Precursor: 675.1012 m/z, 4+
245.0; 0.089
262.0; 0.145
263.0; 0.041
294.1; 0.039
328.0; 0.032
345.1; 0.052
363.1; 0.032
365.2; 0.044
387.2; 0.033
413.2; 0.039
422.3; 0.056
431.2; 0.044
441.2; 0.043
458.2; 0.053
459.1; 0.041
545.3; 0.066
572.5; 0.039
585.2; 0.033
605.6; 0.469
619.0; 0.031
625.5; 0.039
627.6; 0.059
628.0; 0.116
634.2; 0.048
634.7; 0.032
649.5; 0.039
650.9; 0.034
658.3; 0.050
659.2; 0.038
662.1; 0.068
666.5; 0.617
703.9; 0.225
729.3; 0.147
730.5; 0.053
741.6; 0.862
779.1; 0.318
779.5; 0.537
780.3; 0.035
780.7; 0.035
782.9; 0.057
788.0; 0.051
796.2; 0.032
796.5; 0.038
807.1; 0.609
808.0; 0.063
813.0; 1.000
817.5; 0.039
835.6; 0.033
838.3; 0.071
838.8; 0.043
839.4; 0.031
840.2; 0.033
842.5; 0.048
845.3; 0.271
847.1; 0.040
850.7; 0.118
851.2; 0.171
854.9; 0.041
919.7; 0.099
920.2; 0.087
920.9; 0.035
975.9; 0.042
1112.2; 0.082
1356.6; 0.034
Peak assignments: [(294.1, "y2"), (431.2, "y3"), (545.3, "y4"), (658.3, "y5"), (729.3, "y6"), (365.2, "y6++"), (842.5, "y7"), (628.0, "y15+++"), (703.9, "y17+++"), (741.6, "y18+++"), (779.5, "y19+++"), (813.0, "y20+++"), (850.7, "y21+++"), (262.0, "b2"), (363.1, "b3"), (817.5, "b7"), (847.1, "b14++"), (245.0, "b2-NH3"), (345.1, "b3-H2O"), (458.2, "b4-H2O"), (919.7, "b15-H2O++"), (730.5, "y6 isotope")]
Call: FNTILIDFDRDVWGYIALNHFK
Reliability: firm, 99%
Formula: C129H185N31O33; Theoretical neutral mass: 2696.3751 Da; Error: +0.2 ppm; Matched intensity: 49%; Bond coverage: 13 of 21; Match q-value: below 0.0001; Source protein: Adenylosuccinate lyase (purB, P0AB89); Measured neutral mass: 2696.376 Da; Stretches of unproven order: I6-D7, F8-G14, F21-K22

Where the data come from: The sample originates from Escherichia coli. Protein digestion was performed with trypsin. Note that the instrument was LTQ Orbitrap Elite. Low-resolution MS/MS; allow 0.5 m/z on fragment masses.